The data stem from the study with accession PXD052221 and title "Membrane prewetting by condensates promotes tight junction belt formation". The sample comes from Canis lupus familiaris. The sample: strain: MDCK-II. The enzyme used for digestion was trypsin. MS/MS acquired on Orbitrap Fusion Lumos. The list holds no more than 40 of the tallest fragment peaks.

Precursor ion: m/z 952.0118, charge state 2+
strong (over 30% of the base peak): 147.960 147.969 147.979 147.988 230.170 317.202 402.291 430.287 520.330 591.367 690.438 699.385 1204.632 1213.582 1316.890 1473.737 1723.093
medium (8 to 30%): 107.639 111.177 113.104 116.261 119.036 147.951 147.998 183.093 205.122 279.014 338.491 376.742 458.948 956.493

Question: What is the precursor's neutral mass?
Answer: Applying (m/z − 1.00728) × 2 yields 1902.009 Da.

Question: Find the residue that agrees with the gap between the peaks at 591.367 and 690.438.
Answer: The observed gap, 99.071, agrees with the residue mass of valine (V), 99.068.

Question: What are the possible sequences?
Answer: (tmt)-SLPGDQEQEVAGSK(tmt) [99%]

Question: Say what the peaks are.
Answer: y3 +GSK(tmt) 520.330, y4 +A 591.367, y5 +V 690.438, y9 1204.632, y12 +PGD 1473.737, b1 +(tmt)-S 317.202, b2 +L 430.287, b5 +PGD 699.385, b7 +QE 956.493, b9 +QE 1213.582, a2 402.291, whole tag 230.170